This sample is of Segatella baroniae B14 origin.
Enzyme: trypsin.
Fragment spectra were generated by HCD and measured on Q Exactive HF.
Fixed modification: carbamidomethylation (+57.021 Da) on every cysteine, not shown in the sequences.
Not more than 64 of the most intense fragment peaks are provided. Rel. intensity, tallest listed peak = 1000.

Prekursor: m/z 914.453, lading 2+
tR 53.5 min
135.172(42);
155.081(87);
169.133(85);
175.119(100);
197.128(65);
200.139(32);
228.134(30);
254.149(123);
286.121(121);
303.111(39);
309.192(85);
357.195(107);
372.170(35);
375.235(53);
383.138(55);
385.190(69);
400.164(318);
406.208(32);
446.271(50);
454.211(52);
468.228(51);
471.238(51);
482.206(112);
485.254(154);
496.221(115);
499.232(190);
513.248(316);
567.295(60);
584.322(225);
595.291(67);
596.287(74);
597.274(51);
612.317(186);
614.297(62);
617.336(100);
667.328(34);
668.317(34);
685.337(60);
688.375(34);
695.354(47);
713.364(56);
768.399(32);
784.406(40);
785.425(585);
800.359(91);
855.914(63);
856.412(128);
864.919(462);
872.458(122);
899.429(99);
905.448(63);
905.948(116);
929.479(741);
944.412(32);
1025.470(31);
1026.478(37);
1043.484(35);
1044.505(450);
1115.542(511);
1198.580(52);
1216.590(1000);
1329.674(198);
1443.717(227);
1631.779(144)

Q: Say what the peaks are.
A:
y1+ 175.12
y3+ 375.24
y4+ 446.27
y6+ 617.34
y7+ 688.38
y8+ 785.43
y9+ 872.46
y10+ 929.48
y11+ 1044.51
y12+ 1115.54
y13+ 1216.59
y14+ 1329.67
y15+ 1443.72
y17+ 1631.78
y18++ 864.92
b2+ 197.13
b3+ 254.15
b4+ 385.19
b5+ 499.23
b6+ 612.32
b7+ 713.36
b8+ 784.41
b9+ 899.43
b11+ 1043.48
y8-NH3+ 768.40
y13-H2O+ 1198.58
y18-H2O++ 855.91
y18-NH3++ 856.41
b5-NH3+ 482.21
b6-NH3+ 595.29
b7-H2O+ 695.35
b11-H2O+ 1025.47
a2+ 169.13
a4+ 357.20
a5+ 471.24
a6+ 584.32
precursor-H2O++ 905.45
precursor-NH3++ 905.95
int(PG) 155.08
int(NI-CO) 200.14
int(NI) 228.13
int(PGM) 286.12
int(GMN) 303.11
int(PGMN) 400.16
int(PGMNI) 513.25
int(PGMNIT) 614.30
b11-H2O+ M+1 1026.48

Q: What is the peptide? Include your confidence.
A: VPGMNITADGSPAGNATVR - near certain, 99%

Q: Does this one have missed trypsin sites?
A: It has none.

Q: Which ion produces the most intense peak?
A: The peak at m/z 1216.590 comes from y13+, that is, the last 13 residues (TADGSPAGNATVR), charge 1+.

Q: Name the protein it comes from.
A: TonB-dependent outer membrane receptor (PBR_2400, D8DUK7), residues 131 to 149.